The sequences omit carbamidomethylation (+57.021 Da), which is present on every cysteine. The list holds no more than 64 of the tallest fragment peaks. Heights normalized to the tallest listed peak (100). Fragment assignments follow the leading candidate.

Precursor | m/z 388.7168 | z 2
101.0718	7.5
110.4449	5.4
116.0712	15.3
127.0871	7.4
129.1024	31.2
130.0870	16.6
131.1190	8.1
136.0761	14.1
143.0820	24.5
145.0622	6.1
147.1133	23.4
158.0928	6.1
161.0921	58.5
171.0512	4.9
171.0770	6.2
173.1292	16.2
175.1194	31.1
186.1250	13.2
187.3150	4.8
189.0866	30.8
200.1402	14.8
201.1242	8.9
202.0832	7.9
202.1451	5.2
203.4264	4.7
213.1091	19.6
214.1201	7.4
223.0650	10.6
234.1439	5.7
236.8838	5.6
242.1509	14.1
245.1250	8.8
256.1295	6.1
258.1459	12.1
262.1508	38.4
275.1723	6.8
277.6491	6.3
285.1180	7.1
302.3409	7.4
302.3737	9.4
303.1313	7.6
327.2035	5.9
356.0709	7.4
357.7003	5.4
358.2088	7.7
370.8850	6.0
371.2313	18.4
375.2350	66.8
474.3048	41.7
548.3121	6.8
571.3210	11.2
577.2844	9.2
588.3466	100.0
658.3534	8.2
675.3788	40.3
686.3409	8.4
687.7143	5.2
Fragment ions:
y1 +R: 175.1194
y2 +S: 262.1508
y3 +L: 375.2350
y4 +V: 474.3048
y5 +N: 588.3466
y6 +S: 675.3788
b2 +TS: 189.0866
b3 +N: 303.1313
y1-NH3: 158.0928
y2-NH3: 245.1250
y3-NH3: 358.2088
y5-NH3: 571.3210
y6-NH3: 658.3534
b2-H2O: 171.0770
b3-H2O: 285.1180
a2: 161.0921
internal LS-CO: 173.1292
internal NV-CO: 186.1250
internal LS: 201.1242
internal SN: 202.0832
internal NV: 214.1201
internal NVL: 327.2035
Best candidate: TSNVLSR, probability 99%
Modified residues: none
Monoisotopic mass: 775.4188 Da
Mass error: +0.3 ppm
Protein match: Uncharacterized protein YBR230W-A (YBR230W-A, Q3E762)
Order taken from the database: none

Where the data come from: Organism(s): Saccharomyces cerevisiae. Recorded for this sample: material: isolated mitochondria; extract: digitonin-solubilised protein complexes, blue native gel slice; fraction: gel slice 113. The peptides come from proteins digested with trypsin. Data acquired on Orbitrap Exploris 480.